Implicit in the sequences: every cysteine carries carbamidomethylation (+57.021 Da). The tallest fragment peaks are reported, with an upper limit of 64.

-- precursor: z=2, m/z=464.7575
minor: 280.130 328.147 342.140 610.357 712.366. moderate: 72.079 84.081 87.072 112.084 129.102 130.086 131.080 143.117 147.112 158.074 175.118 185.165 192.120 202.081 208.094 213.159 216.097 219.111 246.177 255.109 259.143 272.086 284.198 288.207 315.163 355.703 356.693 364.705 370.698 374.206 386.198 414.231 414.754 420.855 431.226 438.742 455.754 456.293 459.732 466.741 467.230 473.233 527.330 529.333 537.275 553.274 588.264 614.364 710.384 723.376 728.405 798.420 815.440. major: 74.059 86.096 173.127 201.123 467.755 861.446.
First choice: LSNSAPIAR 90%
Modified residues: none
Chemical formula: C39H69N13O13
Calculated mass: 927.5138 Da
Error: -14.3 ppm
Intensity explained: 33%
Backbone bonds with an ion: 6 of 8
Source protein: Transcription elongation factor GreA (greA, A0ABR6V367)
Position in protein: 122-130
Matched peaks:
ion	m/z
y_1	175.118
y_4	456.293
y_5	527.330
y_6	614.364
y_7	728.405
y_7^2+	364.705
y_8	815.440
b_2	201.123
b_3	315.163
b_5	473.233
y_7-18	710.384
y_7-18^2+	355.703
y_8-17	798.420
a_2	173.127
parent-18^2+	455.754
imm L/I	86.096

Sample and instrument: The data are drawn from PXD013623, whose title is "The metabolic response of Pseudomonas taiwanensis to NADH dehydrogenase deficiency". The specimen is from Pseudomonas taiwanensis. The study tests whether the three respiratory-chain NADH dehydrogenases of the obligate aerobe Pseudomonas taiwanensis are essential, and how knocking out their genes affects physiology and metabolism. Proteomes of wild type and knockout strains were sampled at early, mid and late exponential growth. Recorded for this sample: strain: VLB120; material: cells. Proteins were cut into peptides with trypsin. Spectrometer: 6550 iFunnel Q-TOF LC/MS.